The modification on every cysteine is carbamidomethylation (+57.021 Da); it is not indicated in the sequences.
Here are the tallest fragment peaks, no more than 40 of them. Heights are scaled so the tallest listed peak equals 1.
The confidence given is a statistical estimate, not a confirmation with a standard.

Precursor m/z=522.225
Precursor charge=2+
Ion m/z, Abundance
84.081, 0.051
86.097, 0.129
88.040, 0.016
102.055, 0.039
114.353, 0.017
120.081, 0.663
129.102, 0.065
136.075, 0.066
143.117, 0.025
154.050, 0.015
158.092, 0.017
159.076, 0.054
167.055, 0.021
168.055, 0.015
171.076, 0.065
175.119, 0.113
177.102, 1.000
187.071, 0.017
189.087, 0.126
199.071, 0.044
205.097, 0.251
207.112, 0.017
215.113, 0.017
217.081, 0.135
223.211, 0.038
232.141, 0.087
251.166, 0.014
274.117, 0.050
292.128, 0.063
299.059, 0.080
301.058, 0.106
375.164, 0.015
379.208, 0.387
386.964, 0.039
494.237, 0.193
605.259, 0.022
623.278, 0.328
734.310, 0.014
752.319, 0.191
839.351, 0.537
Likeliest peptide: GFSEEDFGR
Confidence: very high, 99%
Theoretical neutral mass: 1042.4356 Da
Matched intensity: 83%
Backbone bonds with an ion: 7 of 8
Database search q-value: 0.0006
Neutral mass: 1042.435 Da
Residues whose order the peaks leave open: G1-F2
Peak labels: {"Imm-D": 88.040, "Imm-E": 102.055, "Imm-F": 120.081, "y1-NH3": 158.092, "y1": 175.119, "a2": 177.102, "internal-SE-CO": 189.087, "internal-SE-H2O": 199.071, "b2": 205.097, "y2-NH3": 215.113, "internal-SE": 217.081, "y2": 232.141, "b3-H2O": 274.117, "b3": 292.128, "y3": 379.208, "y4": 494.237, "y5": 623.278, "y6-H2O": 734.310, "y6": 752.319, "y7": 839.351}

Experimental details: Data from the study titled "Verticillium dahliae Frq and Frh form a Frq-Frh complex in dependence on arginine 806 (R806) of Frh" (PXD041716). The sample was prepared from Verticillium dahliae JR2. Sample details: strain: JR2; material: mycelium; medium: simulated xylem medium; time: 2 days; extract: GFP pull-down eluate. Protein cleavage by trypsin. Source instrument: Q Exactive HF. Charge deconvolution was applied to those fragments whose charge was readable.